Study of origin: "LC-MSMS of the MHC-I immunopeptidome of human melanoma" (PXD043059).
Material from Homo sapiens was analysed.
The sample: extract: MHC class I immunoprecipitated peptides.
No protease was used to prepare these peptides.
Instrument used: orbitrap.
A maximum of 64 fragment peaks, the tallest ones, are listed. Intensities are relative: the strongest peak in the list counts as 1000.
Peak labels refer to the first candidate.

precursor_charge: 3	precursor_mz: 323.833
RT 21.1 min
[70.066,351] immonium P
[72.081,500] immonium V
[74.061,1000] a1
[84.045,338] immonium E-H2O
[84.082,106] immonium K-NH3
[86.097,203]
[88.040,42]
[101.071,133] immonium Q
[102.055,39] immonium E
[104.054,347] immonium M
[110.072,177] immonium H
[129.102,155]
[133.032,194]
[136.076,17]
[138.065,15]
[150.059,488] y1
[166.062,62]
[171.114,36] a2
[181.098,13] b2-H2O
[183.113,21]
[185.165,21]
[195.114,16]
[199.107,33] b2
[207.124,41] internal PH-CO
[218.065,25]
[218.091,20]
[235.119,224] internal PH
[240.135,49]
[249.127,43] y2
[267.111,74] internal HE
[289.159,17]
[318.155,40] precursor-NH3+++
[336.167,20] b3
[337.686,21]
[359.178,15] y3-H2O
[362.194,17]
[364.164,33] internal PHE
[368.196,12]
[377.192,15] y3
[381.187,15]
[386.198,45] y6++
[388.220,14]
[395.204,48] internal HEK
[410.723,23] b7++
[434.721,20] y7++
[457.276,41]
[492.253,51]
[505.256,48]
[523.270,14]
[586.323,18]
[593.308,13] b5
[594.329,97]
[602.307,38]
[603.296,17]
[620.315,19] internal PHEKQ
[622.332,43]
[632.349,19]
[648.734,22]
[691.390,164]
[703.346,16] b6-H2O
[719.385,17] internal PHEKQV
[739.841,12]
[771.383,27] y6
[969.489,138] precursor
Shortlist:
1. TPHEKQVM, probability 99%
PTMs: none | Formula: C41H68N12O13S | Matched intensity: 74% | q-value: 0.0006 | Observed mass: 968.477 Da | Residues the ladder does not order: E4-K5